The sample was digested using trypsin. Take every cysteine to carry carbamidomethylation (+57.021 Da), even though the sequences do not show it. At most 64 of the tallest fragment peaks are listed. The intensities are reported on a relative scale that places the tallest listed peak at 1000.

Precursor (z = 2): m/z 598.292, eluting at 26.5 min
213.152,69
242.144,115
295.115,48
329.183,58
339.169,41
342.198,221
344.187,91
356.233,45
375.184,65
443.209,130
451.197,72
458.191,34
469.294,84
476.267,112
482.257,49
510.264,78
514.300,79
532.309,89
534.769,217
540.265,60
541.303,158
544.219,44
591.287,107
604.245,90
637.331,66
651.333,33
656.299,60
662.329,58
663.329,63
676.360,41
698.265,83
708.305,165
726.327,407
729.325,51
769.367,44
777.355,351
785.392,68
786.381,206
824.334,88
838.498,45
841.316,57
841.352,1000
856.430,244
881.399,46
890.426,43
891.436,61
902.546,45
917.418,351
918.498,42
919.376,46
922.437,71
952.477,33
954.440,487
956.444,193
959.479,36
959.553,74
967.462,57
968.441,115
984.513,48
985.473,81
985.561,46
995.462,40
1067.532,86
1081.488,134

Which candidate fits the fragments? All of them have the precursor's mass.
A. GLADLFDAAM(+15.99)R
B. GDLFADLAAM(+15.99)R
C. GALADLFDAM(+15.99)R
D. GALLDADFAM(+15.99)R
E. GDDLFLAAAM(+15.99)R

Selected: D, GALLDADFAM(+15.99)R.

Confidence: confident
Peak annotations: 540.265 = y4; 726.327 = y6; 841.352 = y7; 954.440 = y8; 1067.532 = y9; 541.303 = b6; 375.184 = y3-18; 476.267 = y4-64; 662.329 = y6-64; 777.355 = y7-64; 824.334 = y7-17; 785.392 = b8-18; 856.430 = b9-18